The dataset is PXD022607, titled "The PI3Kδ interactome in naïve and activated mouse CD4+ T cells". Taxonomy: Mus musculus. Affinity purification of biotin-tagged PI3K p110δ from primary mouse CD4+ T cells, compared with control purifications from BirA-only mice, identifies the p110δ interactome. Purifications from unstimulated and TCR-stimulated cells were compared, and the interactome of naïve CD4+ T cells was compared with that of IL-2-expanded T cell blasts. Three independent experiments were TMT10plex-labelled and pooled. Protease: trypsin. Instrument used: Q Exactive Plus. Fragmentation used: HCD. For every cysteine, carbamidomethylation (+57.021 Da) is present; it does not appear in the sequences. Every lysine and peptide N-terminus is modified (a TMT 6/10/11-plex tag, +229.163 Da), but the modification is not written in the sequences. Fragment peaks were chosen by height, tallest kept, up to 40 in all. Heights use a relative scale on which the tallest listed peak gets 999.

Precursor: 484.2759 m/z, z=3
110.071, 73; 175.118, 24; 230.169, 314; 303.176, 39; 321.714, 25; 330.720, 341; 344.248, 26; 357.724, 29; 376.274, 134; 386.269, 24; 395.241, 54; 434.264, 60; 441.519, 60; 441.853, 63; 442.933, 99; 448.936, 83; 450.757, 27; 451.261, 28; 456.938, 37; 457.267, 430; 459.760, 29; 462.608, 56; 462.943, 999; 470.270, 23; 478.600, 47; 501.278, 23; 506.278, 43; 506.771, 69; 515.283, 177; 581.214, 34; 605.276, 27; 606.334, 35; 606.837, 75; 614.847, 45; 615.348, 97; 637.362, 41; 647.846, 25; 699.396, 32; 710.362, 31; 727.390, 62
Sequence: RM[Oxidation]EEQRK (0.99)
Precursor mass error: -4.8 ppm
Share of listed intensity explained: 52%
Bond coverage: 5 of 6
From protein: Protein PRRC2C (Prrc2c, Q3TLH4)
Protein positions: 473-479
Protein's organism: Mus musculus
Observed mass: 1449.806 Da
Assignments: 376.274: y1, 330.720: y3²⁺, 395.241: y4²⁺, 459.760: y5²⁺, 386.269: b1, 450.757: y5-H2O²⁺, 727.390: b4-CH4SO, 462.943: precursor-CH4SO³⁺, 478.600: precursor-NH3³⁺, 230.169: cleaved tag, 451.261: y5-H2O²⁺ M+1